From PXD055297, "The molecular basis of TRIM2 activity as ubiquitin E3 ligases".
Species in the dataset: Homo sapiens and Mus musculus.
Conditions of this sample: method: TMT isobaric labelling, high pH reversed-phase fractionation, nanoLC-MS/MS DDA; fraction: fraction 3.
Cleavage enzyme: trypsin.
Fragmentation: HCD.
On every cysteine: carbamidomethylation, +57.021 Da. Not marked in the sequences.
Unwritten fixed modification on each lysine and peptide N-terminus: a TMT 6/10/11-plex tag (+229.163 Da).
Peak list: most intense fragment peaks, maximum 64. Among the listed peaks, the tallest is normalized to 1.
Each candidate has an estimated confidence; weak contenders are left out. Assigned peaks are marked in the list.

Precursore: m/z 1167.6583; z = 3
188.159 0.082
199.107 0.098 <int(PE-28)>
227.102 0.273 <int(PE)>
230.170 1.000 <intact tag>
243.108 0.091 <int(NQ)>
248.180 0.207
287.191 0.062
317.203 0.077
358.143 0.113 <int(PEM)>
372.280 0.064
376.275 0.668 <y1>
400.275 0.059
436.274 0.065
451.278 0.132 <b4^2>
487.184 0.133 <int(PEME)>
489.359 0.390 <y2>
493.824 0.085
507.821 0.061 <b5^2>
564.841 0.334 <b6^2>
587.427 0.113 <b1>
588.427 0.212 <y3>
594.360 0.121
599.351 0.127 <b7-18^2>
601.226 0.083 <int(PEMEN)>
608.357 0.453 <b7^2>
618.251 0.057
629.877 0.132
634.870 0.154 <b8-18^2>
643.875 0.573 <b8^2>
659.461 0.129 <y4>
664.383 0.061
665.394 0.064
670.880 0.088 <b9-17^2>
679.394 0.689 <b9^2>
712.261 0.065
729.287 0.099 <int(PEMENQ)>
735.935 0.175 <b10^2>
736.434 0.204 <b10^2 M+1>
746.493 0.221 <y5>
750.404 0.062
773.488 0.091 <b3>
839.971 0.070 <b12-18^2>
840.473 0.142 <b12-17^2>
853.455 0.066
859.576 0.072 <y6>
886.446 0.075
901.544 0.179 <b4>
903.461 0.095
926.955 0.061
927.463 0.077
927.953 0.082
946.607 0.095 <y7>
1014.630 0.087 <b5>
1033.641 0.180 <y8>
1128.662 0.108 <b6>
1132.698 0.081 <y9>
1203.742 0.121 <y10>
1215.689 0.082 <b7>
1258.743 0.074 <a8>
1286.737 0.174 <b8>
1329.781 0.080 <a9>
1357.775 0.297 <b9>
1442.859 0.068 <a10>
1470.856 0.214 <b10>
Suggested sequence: KGEQINSAALPEMENQVAVSSLSAVIK
Estimated probability: 0.99
Runners-up: none
Modifications: only the fixed ones
Chemical formula: C144[13C]12H265N36[15N]3O48S
Mass error: +0.1 ppm
Matched intensity: 84%
Cleavages seen: 19 of 26
From protein: DNA mismatch repair protein Msh2 (Msh2, P43247)
Species: Mus musculus